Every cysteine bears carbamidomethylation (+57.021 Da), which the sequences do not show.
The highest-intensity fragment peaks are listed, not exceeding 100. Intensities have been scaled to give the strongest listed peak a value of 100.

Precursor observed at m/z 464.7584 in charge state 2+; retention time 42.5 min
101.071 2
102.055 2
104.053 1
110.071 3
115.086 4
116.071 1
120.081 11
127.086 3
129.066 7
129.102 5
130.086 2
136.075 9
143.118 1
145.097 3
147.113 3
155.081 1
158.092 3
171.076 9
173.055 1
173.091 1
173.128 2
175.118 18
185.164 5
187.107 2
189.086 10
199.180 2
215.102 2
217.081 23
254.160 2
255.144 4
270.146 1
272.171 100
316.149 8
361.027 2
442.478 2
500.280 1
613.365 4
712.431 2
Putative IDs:
  TDVLIDPR (99%)
Formula: C40H69N11O14
Calculated monoisotopic mass: 927.5025 Da
Error: -0.3 ppm
Share of listed intensity explained: 68%
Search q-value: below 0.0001
Protein match: peptidoglycan glycosyltransferase (HMPREF9195_01813, A0AA87TED0)
Observed mass: 927.502 Da
Order not shown by the fragments: T1-D2, I5-D6
Explained peaks:
y1-NH3: 158.092
y1: 175.118
int DV-CO: 187.107
a2: 189.086
int DV: 215.102
b2: 217.081
y2-H2O: 254.160
y2-NH3: 255.144
y2: 272.171
b3: 316.149
y4: 500.280
y5: 613.365
y6: 712.431

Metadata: Sample conditions: material: cell pellet. Digested with trypsin. The instrument used was Q Exactive.